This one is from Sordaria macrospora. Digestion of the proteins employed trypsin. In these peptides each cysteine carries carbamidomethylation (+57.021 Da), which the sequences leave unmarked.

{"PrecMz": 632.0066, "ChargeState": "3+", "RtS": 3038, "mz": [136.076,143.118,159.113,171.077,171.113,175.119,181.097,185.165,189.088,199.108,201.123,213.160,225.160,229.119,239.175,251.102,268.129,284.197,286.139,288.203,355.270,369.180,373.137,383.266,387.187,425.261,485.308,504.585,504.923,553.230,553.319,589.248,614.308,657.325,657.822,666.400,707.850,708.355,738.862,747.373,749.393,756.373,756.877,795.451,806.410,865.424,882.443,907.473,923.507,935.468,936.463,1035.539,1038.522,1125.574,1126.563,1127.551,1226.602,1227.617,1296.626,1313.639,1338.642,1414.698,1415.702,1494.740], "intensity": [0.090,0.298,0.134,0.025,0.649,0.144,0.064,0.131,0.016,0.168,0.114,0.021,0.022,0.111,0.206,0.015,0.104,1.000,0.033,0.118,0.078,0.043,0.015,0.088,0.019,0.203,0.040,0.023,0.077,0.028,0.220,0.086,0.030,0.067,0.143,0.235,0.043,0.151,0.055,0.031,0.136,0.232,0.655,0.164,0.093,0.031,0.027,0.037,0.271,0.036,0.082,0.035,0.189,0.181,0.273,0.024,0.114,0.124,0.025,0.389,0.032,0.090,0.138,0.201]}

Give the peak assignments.
143.118 (a2); 171.077 (int TS-H2O); 171.113 (b2); 175.119 (y1); 181.097 (int PT-H2O); 185.165 (int LV-CO); 189.088 (int TS); 199.108 (int PT); 213.160 (int LV); 268.129 (int PTS-H2O); 284.197 (b3); 286.139 (int PTS); 288.203 (y2); 355.270 (a4); 373.137 (int DQE); 383.266 (b4); 387.187 (int PTST); 425.261 (y3); 553.319 (y4); 589.248 (int PTSTSD); 657.325 (y11(2+)); 666.400 (y5); 707.850 (y12(2+)); 747.373 (y13-H2O(2+)); 756.373 (y13(2+)); 795.451 (y6); 923.507 (y7); 1038.522 (y8); 1125.574 (y9); 1226.602 (y10); 1296.626 (y11-NH3); 1313.639 (y11); 1414.698 (y12); 1415.702 (y12+i); 1494.740 (y13-NH3)

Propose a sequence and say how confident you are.
GLLVPTSTSDQELQHLR
Probability: 99%

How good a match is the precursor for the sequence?
Calculated m/z: 632.0058; error: +1.3 ppm.

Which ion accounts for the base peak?
Assignment for m/z 284.197: b3, i.e. the first 3 residues (GLL), charge 1+.

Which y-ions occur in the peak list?
y1, y2, y3, y4, y5, y6, y7, y8, y9, y10, y11, y12 and y13.